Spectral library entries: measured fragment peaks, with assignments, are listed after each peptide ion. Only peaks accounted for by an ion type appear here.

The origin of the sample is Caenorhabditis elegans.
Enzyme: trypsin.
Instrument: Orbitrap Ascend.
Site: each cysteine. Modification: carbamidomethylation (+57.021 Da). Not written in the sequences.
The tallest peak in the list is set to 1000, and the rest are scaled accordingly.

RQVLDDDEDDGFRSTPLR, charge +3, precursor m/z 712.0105
175.119/321 "y1"
200.140/74 "internal QV-CO"
228.135/73 "internal QV"
467.267/1000 "y8++"
524.781/490 "y9++"
582.291/77 "y10++"
612.347/165 "b5"
646.817/278 "y11++"
703.292/383 "b12++"
704.330/131 "y12++"
706.007/191 "prec-H2O+++"
706.334/351 "prec-NH3+++"
727.372/149 "b6"
761.846/171 "y13++"
842.400/209 "b7"
875.387/102 "b15++"
875.891/144 "y15++"
980.455/207 "b17++"
989.461/72 "y17++"
1086.469/310 "b9"
1201.492/331 "b10"
Conf.: confident

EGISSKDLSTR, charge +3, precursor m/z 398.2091
86.096/841 "imm(L/I)"
102.055/74 "a1"
143.118/172 "internal GI-CO"
147.076/71 "internal SS-CO"
158.093/40 "y1-NH3"
159.077/34 "a2"
169.061/142 "b2-H2O"
171.113/49 "internal GI"
173.128/40 "internal IS-CO"
175.071/30 "internal SS"
175.119/226 "y1"
187.071/33 "b2"
189.087/31 "internal ST"
198.123/31 "internal SK-H2O"
201.123/80 "internal IS"
216.134/108 "internal SK"
244.129/39 "internal KD"
258.145/34 "internal GIS"
259.141/33 "y2-NH3"
276.166/145 "y2"
282.145/58 "b3-H2O"
331.162/44 "internal SKD"
351.693/56 "y6-NH3++"
360.206/201 "y6++"
363.199/641 "y3"
369.177/72 "b4-H2O"
394.716/64 "y7-H2O++"
403.722/269 "y7++"
418.193/128 "internal SSKD"
438.232/166 "y8-H2O++"
447.238/1000 "y8++"
476.283/325 "y4"
503.779/58 "y9++"
532.292/80 "y10++"
573.300/52 "y5-H2O"
591.309/736 "y5"
699.331/376 "b7-H2O"
719.404/138 "y6"
806.435/45 "y7"
893.469/47 "y8"
Conf.: confident

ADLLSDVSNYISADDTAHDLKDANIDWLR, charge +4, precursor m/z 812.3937
136.076/152 "imm(Y)"
187.108/95 "internal VS"
202.083/96 "internal SN"
272.161/105 "a3"
300.155/597 "b3"
365.146/120 "internal SNY"
413.239/140 "b4"
474.283/248 "y3"
615.295/69 "b6"
748.381/90 "y12++"
834.422/73 "y14++"
845.068/208 "y22+++"
891.942/117 "y15++"
892.438/150 "y15++ 13C"
916.435/116 "y24+++"
945.444/563 "y25+++"
949.453/248 "y16++"
984.977/243 "y17++"
1028.489/1000 "y18++"
1085.031/545 "y19++"
1166.558/217 "y20++"
1243.672/75 "y10"
1244.667/109 "y10 13C"
1267.098/230 "y22++"
1358.714/91 "y11"
Conf.: confident

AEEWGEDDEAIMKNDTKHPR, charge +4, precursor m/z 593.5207
159.092/310 "imm(W)"
173.092/876 "a2"
175.119/120 "y1"
201.087/629 "b2"
272.172/144 "y2"
319.690/184 "y5++"
330.129/299 "b3"
409.231/210 "y3"
557.271/243 "y14+++"
563.792/255 "y9++"
600.287/359 "y15+++"
619.291/1000 "y16+++"
620.337/112 "y10++"
620.837/144 "y10++ 13C"
655.854/193 "y11++"
681.319/434 "y17+++"
681.652/609 "y17+++ 13C"
720.372/108 "y12++"
720.876/130 "y12++ 13C"
769.379/201 "y13-NH3++"
777.888/197 "y13++"
835.400/441 "y14++"
867.443/134 "y7"
928.434/660 "y16++"
Conf.: confident